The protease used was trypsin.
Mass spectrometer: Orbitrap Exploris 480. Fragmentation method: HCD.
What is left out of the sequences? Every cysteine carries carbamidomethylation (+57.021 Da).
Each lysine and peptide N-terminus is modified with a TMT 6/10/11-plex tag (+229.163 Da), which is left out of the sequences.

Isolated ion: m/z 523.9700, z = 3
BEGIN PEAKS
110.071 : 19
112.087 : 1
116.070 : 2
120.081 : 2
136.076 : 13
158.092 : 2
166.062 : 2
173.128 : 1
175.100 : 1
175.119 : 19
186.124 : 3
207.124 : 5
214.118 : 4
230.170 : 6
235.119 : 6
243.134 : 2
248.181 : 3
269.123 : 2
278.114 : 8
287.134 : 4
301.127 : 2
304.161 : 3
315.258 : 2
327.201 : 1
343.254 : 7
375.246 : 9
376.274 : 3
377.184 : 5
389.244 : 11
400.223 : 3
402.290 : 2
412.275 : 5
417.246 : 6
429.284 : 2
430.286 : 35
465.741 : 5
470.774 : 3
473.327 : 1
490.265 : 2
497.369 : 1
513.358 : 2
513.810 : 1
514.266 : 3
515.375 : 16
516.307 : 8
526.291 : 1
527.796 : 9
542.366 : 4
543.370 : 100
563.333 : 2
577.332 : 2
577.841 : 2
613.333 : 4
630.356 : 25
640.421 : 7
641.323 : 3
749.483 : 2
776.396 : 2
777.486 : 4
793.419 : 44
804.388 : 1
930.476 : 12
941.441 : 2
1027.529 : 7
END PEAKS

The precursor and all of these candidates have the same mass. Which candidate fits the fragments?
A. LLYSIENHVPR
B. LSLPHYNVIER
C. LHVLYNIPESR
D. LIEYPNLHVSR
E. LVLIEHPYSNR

Option B: LSLPHYNVIER.

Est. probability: 0.99
Fragment matches:
H immonium: 110.07
R-NH3 immonium: 112.09
Y immonium: 136.08
y(1)-NH3: 158.09
y(1): 175.12
internal NV-CO: 186.12
internal PH-CO: 207.12
internal NV: 214.12
tag ion: 230.17
internal PH: 235.12
internal IE: 243.13
internal YN: 278.11
y(2)-NH3: 287.13
internal HY: 301.13
y(2): 304.16
a(1): 315.26
internal NVI: 327.20
b(1): 343.25
internal YNV: 377.18
b(5)++: 389.24
y(3)-NH3: 400.22
a(2): 402.29
b(2)-H2O: 412.28
y(3): 417.25
b(2): 430.29
y(7)++: 465.74
b(6)++: 470.77
internal YNVI: 490.27
y(8)++: 514.27
a(3): 515.38
b(7)++: 527.80
b(3): 543.37
b(8)++: 577.33
y(5)-NH3: 613.33
y(5): 630.36
b(4): 640.42
a(5): 749.48
y(6)-NH3: 776.40
b(5): 777.49
y(6): 793.42
y(7): 930.48
y(8): 1027.53